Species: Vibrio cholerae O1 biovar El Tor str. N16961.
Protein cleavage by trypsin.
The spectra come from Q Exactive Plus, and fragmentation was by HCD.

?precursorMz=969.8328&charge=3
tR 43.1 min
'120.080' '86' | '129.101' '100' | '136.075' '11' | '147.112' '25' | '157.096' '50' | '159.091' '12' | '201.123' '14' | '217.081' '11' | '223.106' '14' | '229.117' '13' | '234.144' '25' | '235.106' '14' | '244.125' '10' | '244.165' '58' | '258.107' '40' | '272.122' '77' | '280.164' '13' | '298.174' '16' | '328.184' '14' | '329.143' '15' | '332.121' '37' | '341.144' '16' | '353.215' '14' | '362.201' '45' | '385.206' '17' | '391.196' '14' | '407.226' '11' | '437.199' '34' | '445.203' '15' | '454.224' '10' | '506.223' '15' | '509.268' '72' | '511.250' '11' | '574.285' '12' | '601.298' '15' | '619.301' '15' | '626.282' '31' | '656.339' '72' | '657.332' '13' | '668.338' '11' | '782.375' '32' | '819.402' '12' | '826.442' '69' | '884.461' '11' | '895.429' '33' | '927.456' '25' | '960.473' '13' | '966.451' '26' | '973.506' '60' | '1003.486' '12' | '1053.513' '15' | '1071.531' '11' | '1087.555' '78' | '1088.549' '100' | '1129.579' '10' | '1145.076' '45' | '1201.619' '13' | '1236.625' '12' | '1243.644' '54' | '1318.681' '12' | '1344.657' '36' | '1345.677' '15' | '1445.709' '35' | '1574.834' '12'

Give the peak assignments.
147.112 y1+ +K
234.144 y2+ +S
362.201 y4+ +GA
509.268 y5+ +F
656.339 y6+ +F
385.206 y7++ +L
826.442 y8+ +G
973.506 y9+ +F
1087.555 y10+ +N
1243.644 y12+ +GV
1003.486 y19++
1088.549 y21++ +GL
1145.076 y22++ +L
1201.619 y23++ +I
1318.681 y25++ +FS
157.096 b2+ +GV
272.122 b3+ +D
506.223 b5+ +FS
619.301 b6+ +I
1236.625 y24-NH3++
601.298 b6-H2O+
1445.709 b14-NH3+
129.101 a2+
244.125 a3+
201.123 internal SI
217.081 internal SE
235.106 internal FS
120.080 immonium F

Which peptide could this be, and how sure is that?
GVDFSILGLSETDKTTGVNFGLFFGASK
Estimated confidence: very high
Could also be: none close

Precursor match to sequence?
Calculated m/z: 969.8307; error: +2.2 ppm.

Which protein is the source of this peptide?
PhaC PHA synthase (VC_2662, Q9KNR9), residues 63 to 90.

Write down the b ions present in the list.
b2, b3, b5 and b6.

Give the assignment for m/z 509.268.
m/z 509.268 is labelled y5+, which refers to the last 5 residues (FGASK), charge 1+.